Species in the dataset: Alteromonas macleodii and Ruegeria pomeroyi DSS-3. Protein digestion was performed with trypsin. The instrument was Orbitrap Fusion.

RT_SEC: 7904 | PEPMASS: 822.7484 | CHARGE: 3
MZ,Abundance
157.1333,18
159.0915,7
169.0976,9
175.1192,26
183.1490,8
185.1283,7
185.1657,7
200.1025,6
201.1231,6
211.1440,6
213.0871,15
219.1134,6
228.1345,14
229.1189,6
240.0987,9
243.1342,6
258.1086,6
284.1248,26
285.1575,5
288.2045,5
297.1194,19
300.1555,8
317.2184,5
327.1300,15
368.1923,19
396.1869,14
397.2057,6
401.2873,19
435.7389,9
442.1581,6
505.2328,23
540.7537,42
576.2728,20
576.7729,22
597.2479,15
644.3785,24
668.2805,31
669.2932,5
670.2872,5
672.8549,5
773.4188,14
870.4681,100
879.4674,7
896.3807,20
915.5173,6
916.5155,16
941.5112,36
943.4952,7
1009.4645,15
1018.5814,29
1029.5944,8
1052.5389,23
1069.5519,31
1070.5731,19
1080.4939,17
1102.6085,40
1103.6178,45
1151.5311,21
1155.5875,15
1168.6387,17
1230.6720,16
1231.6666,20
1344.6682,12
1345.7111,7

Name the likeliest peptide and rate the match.
ADC[+57.0215]HLAPMIAAFVQAPEGADLLR [firm, 99%]

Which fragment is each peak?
{"175.12": "y1", "288.20": "y2", "401.29": "y3", "644.38": "y6", "773.42": "y7", "870.47": "y8", "435.74": "y8^2", "941.51": "y9", "1069.55": "y10", "1168.64": "y11", "597.25": "b5", "668.28": "b6", "896.38": "b8", "1009.46": "b9", "505.23": "b9^2", "1080.49": "b10", "540.75": "b10^2", "1151.53": "b11", "576.27": "b11^2", "1052.54": "y10-NH3", "157.13": "internal LA-CO", "169.10": "internal AP", "185.13": "internal LA", "200.10": "internal QA", "201.12": "internal DL-CO", "219.11": "internal AF", "228.13": "internal VQ", "229.12": "internal DL", "240.10": "internal EGA-H2O", "258.11": "internal EGA", "284.12": "internal PEG", "300.16": "internal ADL", "576.77": "b11^2+i"}

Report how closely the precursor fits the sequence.
The m/z should be 822.7471 in theory, so the error is +1.6 ppm.

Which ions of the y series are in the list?
y1, y2, y3, y6, y7, y8, y9, y10 and y11.